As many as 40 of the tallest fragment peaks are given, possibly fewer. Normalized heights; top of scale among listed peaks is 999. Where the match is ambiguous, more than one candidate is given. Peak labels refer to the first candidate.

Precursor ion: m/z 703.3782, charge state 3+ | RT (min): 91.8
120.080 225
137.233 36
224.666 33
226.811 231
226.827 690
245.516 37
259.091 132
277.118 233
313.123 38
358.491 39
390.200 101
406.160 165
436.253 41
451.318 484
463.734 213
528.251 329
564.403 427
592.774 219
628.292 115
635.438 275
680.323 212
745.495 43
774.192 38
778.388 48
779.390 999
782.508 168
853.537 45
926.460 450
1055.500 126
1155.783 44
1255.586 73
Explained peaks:
mz,ion
451.318,y1 +K[TMTpro]
564.403,y2 +L
635.438,y3 +A
782.508,y4 +F
853.537,y5 +A
436.253,b1 +[TMTpro]-M
680.323,b3 +DE
779.390,b4 +V
926.460,b5 +F
1055.500,b6 +E
1255.586,b8 +EA
259.091,internal EE
277.118,internal FE
406.160,internal FEE
120.080,immonium F
Leading candidate: [TMTpro]-MDEVFEEAAFALK[TMTpro]
Estimated confidence: 0.99
Mods: a TMTpro tag on the N-terminus and a TMTpro tag on K13 | Mass error: -1.4 ppm | Share of listed intensity explained: 64% | Backbone bonds with an ion: 10 of 12 | Taxon: Bdellovibrio bacteriovorus | Neutral mass: 2107.113 Da

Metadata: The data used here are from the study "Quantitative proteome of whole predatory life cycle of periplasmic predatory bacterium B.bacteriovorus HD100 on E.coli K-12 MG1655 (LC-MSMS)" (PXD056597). The sample derives from Bdellovibrio bacteriovorus HD100. Recorded for this sample: strain: HD100 and K-12 MG1655; material: cell pellet; genotype: wild type; medium: Ca/HEPES buffer. enzyme=trypsin. The experiment used Orbitrap Fusion Lumos as its mass spectrometer.